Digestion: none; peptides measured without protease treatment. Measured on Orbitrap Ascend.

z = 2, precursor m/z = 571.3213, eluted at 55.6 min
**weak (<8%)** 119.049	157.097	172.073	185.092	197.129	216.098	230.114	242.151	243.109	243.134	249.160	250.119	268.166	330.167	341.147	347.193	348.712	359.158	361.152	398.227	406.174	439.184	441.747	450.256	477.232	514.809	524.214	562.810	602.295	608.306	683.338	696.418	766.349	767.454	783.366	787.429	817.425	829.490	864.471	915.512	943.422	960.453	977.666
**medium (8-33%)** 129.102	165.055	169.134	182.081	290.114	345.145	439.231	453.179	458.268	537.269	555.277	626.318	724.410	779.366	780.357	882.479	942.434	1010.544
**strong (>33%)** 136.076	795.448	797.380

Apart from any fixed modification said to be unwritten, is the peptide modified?
No, nothing to report.

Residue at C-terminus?
Leucine or isoleucine [L/I].

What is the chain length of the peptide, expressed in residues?
11 residues in total.

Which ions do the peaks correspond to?
347.19 y3; 829.49 y8; 185.09 b2; 724.41 b7; 795.45 b8; 398.23 b8 2+; 882.48 b9; 441.75 b9 2+; 1010.54 b10; 242.15 y2-H2O; 243.13 y2-NH3; 330.17 y3-NH3; 864.47 b9-H2O; 157.10 a2; 696.42 a7; 767.45 a8; 562.81 parent-NH3 2+

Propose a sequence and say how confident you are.
SPQARALASQL
Assignment confidence: 0.99
Alternative assignments: -

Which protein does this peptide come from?
Vinculin (VCL, P18206), residues 566 to 576.